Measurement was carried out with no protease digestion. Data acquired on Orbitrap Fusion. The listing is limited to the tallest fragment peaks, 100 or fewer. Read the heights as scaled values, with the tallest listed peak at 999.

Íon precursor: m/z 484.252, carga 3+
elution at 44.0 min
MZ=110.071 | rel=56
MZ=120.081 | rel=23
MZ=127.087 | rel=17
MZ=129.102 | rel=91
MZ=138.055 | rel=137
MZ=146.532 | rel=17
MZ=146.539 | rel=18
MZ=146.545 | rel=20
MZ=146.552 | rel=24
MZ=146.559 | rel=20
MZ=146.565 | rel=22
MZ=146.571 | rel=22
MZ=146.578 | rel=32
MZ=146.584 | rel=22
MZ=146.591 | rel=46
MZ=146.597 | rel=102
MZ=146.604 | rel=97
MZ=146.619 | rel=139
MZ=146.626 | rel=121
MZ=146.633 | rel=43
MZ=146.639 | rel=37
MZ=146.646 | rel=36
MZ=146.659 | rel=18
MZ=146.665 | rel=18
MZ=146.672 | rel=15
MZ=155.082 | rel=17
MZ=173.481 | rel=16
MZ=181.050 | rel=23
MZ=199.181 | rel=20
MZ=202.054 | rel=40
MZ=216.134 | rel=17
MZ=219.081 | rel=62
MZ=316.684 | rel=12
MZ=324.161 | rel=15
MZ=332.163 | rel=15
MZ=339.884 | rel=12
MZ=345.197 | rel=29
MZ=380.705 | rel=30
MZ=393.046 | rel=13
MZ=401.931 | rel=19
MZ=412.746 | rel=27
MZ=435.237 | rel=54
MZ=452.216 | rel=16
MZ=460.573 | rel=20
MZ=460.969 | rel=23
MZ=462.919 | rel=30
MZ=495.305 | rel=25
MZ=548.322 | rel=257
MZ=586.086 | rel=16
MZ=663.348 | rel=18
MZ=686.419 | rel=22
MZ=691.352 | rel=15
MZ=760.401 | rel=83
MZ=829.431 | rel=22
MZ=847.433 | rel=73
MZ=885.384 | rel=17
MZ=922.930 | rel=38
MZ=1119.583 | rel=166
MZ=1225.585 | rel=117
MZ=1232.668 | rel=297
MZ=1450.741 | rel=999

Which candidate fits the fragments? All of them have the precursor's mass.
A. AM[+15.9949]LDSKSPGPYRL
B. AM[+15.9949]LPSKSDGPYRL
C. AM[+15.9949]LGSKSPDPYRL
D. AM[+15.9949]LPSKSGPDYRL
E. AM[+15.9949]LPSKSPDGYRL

C, AM[+15.9949]LGSKSPDPYRL. Totals of matched b and y ions: 6 for A, 6 for B, 11 for C, 5 for D and 4 for E.

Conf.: high
Assigned peaks: 548.322 is y4; 663.348 is y5; 760.401 is y6; 380.705 is y6++; 847.433 is y7; 1119.583 is y10; 1232.668 is y11; 460.573 is y12+++; 219.081 is b2; 332.163 is b3; 691.352 is b7; 452.216 is b9++; 155.082 is b2-CH4SO; 462.919 is prec-CH4SO+++; 1450.741 is prec